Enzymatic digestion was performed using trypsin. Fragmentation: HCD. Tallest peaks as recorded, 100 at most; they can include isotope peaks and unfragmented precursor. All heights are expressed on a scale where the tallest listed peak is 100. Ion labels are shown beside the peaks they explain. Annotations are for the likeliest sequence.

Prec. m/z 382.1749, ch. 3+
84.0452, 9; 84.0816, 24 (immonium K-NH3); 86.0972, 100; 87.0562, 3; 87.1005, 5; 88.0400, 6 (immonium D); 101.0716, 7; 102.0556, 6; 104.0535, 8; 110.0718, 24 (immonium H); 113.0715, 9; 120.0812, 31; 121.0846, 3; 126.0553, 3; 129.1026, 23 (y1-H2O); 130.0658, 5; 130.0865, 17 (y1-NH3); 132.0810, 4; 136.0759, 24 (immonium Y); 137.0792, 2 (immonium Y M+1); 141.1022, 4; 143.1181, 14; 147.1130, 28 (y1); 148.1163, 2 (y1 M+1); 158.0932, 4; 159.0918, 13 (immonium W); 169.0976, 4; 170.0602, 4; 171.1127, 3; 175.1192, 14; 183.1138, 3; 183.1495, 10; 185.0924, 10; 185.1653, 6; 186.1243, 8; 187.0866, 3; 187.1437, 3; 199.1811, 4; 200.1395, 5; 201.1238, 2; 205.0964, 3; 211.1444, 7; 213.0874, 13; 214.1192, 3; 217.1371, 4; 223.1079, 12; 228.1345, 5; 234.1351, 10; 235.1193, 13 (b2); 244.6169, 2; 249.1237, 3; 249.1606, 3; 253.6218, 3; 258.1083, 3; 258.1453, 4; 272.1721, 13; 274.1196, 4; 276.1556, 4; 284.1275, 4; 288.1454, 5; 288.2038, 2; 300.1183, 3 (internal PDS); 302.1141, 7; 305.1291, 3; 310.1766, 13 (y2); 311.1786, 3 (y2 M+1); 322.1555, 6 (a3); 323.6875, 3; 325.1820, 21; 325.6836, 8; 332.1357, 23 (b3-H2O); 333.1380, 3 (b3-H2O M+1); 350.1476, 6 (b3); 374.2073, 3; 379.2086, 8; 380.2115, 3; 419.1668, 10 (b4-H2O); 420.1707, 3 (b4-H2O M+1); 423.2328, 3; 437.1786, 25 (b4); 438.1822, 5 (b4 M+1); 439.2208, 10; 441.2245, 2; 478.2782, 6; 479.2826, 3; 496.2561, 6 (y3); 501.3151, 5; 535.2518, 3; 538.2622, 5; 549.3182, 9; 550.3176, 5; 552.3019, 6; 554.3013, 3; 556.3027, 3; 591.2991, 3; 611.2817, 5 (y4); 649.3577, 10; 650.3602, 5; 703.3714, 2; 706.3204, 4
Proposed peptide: HPDSPDWYK
Posterior probability: 99%
Also possible: n/a
Chemical formula: C53H69N13O16
Theoretical neutral mass: 1143.4985 Da
Bonds covered: 7 of 8
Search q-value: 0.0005
Measured neutral mass: 1143.503 Da
Stretches of unproven order: H1-P2